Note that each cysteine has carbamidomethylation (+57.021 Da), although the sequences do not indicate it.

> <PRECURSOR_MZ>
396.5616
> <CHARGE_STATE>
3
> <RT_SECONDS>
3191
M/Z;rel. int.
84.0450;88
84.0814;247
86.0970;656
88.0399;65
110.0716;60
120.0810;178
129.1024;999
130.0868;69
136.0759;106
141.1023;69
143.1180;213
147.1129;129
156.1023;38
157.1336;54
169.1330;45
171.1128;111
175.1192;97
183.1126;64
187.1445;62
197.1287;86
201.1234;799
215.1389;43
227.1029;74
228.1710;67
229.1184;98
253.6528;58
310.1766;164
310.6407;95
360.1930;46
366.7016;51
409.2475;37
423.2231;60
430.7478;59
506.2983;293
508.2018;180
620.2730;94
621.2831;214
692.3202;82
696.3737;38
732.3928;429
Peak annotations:
mz,ion
147.1129,y1
310.1766,y2
409.2475,y3
506.2983,y4
253.6528,y4^2+
732.3928,y6
366.7016,y6^2+
430.7478,y7^2+
229.1184,b2
129.1024,y1-18
130.0868,y1-17
88.0399,a1
201.1234,a2
169.1330,internal PV-28
197.1287,internal PV
227.1029,internal PE
228.1710,internal VK
360.1930,internal PVY
423.2231,internal PEPV
84.0450,Imm-E-18
84.0814,Imm-K-17
86.0970,Imm-L/I
136.0759,Imm-Y
Best candidate: DLVKPEPVYK (99%)
Modifications: none
Formula: C56H90N12O16
Precursor mass error: +2.7 ppm
Bonds covered: 7 of 9
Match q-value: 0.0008
Protein: Very-long-chain (3R)-3-hydroxyacyl-CoA dehydratase 3 (HACD3, Q9P035)
Position in protein: 63-72
Measured neutral mass: 1186.663 Da

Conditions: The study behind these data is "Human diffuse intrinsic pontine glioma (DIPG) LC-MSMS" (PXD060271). Species sampled: Homo sapiens. Sample details: material: cells; extract: anti-Flag immunoprecipitation. Digestion enzyme: trypsin. Note that the data were acquired on Q Exactive HF with HCD fragmentation.